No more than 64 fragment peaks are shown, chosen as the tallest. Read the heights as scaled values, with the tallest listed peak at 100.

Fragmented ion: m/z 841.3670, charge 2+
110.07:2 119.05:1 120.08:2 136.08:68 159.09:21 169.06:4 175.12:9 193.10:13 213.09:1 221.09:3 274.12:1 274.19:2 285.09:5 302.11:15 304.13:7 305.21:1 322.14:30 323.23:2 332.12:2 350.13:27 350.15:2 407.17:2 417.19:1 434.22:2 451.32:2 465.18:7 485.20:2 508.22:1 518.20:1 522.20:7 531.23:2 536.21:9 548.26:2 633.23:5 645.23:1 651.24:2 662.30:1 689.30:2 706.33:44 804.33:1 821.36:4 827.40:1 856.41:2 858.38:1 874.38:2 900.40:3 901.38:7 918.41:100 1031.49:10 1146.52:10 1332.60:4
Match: (ac)-SGYWDIPDGTNC(cam)VR 99%
Share of listed intensity explained: 93%
Cleavages seen: 10 of 13
Protein: NADH dehydrogenase [ubiquinone] 1 alpha subcomplex subunit 11 (NDUFA11, A0A9F2QZW0)
Location: 2-15
Order taken from the database: S1-Y3, G9-T10
Matched peaks:
y1: 175.12
y2: 274.19
y3: 434.22
y4: 548.26
y6: 706.33
y7: 821.36
y8: 918.41
y9: 1031.49
y10: 1146.52
y11: 1332.60
b3: 350.13
b4: 536.21
b5: 651.24
y3-NH3: 417.19
y4-NH3: 531.23
y6-NH3: 689.30
y7-NH3: 804.33
y8-H2O: 900.40
y8-NH3: 901.38
b2-H2O: 169.06
b3-H2O: 332.12
b4-H2O: 518.20
b5-H2O: 633.23
a3: 322.14
a4: 508.22
internal-GY-CO: 193.10
internal-PD: 213.09
internal-GY: 221.09
internal-WD-CO: 274.12
internal-WD: 302.11
internal-YW: 350.15
internal-GYW: 407.17
internal-YWD: 465.18
internal-PDGTN: 485.20
internal-GYWD: 522.20
internal-PDGTNC(cam): 645.23
imm Y: 136.08
imm W: 159.09

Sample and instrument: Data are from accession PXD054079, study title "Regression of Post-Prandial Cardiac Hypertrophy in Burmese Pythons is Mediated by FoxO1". The sample was sourced from Python bivittatus. Experimental condition: material: heart ventricle tissue; mixed: pooled feeding timepoints (TMT multiplex). Cleavage enzyme: trypsin. The spectra were recorded on Q Exactive HF-X. Processing: isotope clusters collapsed and converted to charge 1; other peaks left as measured.